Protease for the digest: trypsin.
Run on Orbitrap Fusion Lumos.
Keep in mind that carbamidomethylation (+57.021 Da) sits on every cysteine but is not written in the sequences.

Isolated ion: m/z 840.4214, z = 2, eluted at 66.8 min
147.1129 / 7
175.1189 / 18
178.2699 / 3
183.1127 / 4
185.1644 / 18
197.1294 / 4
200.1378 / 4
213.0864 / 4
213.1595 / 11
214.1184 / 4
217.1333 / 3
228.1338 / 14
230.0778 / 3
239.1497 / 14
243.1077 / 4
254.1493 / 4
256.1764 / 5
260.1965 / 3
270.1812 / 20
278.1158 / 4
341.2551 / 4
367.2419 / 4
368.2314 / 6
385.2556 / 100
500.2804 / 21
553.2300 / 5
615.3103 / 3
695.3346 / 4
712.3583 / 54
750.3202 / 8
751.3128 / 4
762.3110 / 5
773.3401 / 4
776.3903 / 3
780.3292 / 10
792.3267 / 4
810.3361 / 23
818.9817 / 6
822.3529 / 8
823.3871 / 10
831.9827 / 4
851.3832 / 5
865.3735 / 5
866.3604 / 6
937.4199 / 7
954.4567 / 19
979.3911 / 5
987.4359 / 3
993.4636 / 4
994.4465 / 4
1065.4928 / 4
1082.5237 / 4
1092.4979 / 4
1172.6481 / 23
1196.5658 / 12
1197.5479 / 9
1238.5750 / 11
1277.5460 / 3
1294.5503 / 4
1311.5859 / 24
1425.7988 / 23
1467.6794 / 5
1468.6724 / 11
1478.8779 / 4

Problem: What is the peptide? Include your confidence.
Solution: VLGVDNQNQPDDPLR, 0.99

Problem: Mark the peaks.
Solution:
| m/z | ion |
|---|---|
| 175.1189 | y1 |
| 185.1644 | a2 |
| 213.0864 | int. PD |
| 213.1595 | b2 |
| 230.0778 | int. DN |
| 243.1077 | int. NQ |
| 270.1812 | b3 |
| 367.2419 | y3-18 |
| 368.2314 | y3-17 |
| 385.2556 | y3 |
| 500.2804 | y4 |
| 615.3103 | y5 |
| 695.3346 | y6-17 |
| 712.3583 | y6 |
| 823.3871 | b8-17 |
| 954.4567 | y8 |
| 1065.4928 | y9-17 |
| 1082.5237 | y9 |
| 1196.5658 | y10 |
| 1311.5859 | y11 |
| 1467.6794 | y13 |